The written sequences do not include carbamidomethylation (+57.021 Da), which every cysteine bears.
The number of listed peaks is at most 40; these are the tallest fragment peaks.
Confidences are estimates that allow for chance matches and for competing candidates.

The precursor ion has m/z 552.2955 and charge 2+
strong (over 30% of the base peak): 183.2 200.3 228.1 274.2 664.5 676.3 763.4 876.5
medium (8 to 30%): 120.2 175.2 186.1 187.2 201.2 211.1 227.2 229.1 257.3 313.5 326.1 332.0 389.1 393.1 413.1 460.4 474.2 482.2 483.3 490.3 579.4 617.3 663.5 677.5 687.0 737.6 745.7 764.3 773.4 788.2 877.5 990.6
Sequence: LNLSWTDVR, 0.99
Modified residues: none; Precursor error: -0.6 ppm; Share of listed intensity explained: 59%; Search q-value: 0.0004; Precursor neutral mass: 1102.576 Da; Residues whose order the peaks leave open: none
Ion assignments:
y1	175.2
a2	200.3
b2-NH3	211.1
b2	228.1
y2-NH3	257.3
y2	274.2
y3	389.1
y4	490.3
y5	676.3
y5 isotope	677.5
y6	763.4
y6 isotope	764.3
y7	876.5
y7 isotope	877.5
y8	990.6

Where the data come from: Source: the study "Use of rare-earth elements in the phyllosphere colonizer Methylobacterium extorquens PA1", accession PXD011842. The sample originates from Methylorubrum extorquens PA1. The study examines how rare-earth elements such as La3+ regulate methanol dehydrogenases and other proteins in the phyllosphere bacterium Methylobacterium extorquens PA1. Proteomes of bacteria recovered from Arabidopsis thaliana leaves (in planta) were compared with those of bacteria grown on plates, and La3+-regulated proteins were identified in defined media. Conditions of this sample: strain: PA1; material: bacterial cells. Cleaved with trypsin. MS2 spectra: HCD, acquired on Orbitrap Fusion. Expect fragment mass errors of up to 0.5 m/z.